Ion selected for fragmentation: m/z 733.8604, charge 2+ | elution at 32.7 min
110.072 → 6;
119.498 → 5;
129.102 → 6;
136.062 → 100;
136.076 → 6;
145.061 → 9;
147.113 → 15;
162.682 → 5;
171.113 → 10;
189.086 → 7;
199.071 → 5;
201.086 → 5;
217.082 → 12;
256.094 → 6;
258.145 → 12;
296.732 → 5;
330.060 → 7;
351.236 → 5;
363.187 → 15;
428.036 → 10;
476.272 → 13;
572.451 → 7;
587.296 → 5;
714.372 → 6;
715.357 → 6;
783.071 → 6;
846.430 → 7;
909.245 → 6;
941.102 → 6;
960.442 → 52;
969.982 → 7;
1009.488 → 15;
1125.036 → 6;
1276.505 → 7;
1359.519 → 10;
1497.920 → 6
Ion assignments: 147.113 (y1 +K), 363.187 (y3 +SE), 476.272 (y4 +L), 846.430 (y7 +NQQ), 1009.488 (y8 +Y), 171.113 (b2 +IG), 258.145 (b3 +S), 129.102 (y1-H2O), 714.372 (y6-H2O), 715.357 (y6-NH3), 136.076 (imm. Y)
ID: IGSEAYNQQLSEK
Estimated probability: 99%
Chemical formula: C62H99N17O24; Mass error: +0.9 ppm; Explained intensity: 27%; Backbone bonds with an ion: 7 of 12; Order not fixed by the main ion series: I1-G2, E4-A5, N7-Q9, S11-E12

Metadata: Phosphopeptide enrichment by HAMMOC; proteomics LC-MS/MS processed with MaxQuant. Protein digestion was performed with trypsin.